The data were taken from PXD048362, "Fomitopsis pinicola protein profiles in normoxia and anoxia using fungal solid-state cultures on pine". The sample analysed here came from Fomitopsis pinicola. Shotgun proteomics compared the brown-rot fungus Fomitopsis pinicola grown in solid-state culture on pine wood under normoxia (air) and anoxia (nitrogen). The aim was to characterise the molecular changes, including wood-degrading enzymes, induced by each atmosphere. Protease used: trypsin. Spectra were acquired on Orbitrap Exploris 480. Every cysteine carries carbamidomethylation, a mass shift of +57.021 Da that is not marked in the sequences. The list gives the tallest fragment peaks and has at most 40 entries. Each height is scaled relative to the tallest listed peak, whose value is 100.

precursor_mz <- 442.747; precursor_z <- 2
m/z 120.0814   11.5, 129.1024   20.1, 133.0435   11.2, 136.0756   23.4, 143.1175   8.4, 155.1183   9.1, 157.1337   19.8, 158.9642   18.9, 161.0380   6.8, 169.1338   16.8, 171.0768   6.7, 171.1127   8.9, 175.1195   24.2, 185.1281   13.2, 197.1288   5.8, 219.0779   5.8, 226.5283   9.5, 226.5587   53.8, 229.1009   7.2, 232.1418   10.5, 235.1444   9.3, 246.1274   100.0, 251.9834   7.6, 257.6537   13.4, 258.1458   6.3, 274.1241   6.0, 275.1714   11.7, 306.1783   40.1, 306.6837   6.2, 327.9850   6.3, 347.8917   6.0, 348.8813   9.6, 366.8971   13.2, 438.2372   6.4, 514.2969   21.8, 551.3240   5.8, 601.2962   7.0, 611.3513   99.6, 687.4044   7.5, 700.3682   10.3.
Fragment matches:
y_2 +QK: 275.1714
y_3 +Y: 438.2372
y_4 +Y: 601.2962
y_5 +V: 700.3682
b_2 +LA: 185.1281
y_1-H2O: 129.1024
y_2-NH3: 258.1458
a_2: 157.1337
immonium Y: 136.0756
First choice: LAVYYQK - 90%
Modifications: none
Chemical formula: C43H65N9O11
Calculated mass: 883.4804 Da
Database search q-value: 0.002
Measured neutral mass: 883.479 Da